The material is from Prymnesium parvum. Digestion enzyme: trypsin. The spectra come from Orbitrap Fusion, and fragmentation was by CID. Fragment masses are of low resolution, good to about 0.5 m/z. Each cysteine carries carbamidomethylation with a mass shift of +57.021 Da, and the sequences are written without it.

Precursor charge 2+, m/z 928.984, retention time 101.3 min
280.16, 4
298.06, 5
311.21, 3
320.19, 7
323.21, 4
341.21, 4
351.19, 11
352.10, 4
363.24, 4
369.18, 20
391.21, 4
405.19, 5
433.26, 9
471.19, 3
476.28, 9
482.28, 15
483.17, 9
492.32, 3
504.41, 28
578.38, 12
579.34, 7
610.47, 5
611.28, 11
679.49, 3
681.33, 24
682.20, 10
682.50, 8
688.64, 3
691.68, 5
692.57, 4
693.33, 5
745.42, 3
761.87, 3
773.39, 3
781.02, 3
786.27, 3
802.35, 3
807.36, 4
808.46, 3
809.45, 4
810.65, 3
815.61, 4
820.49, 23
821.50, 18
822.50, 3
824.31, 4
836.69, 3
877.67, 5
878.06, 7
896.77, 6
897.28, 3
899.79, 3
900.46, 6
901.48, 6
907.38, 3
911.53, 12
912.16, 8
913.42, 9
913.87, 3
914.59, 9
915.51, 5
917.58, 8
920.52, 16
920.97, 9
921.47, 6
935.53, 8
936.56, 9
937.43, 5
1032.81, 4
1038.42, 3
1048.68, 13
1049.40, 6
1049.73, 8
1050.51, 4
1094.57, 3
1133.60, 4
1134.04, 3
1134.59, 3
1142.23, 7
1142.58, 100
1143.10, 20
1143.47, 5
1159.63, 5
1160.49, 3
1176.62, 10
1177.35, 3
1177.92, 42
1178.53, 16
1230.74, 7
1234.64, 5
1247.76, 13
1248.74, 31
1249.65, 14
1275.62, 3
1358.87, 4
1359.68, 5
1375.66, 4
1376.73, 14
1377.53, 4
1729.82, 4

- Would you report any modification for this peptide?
  Yes. Modification list: cyclisation to pyroglutamate on the N-terminus.

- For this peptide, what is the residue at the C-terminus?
  Lysine, written K.

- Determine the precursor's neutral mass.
  The m/z less the proton mass (1.00728), all multiplied by 2, is 1855.953 Da.

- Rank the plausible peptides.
  [-17.0265]-QVSALQAQIDELSSTRK (confidence 0.99)

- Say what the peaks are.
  {"b3-H2O+": 280.16, "a4+": 341.21, "b4-H2O+": 351.19, "b4+": 369.18, "b5+": 482.28, "y5+": 578.38, "b6+": 610.47, "b7+": 681.33, "b7+ isotope": 682.20, "b8+": 809.45, "y7+": 820.49, "y8-H2O+": 917.58, "p-NH3++": 920.97, "y8+": 935.53, "y9+": 1048.68, "y10-NH3+": 1159.63, "y10-NH3+ isotope": 1160.49, "y10+": 1176.62, "y11-NH3+": 1230.74, "y11+": 1247.76, "y12+": 1375.66}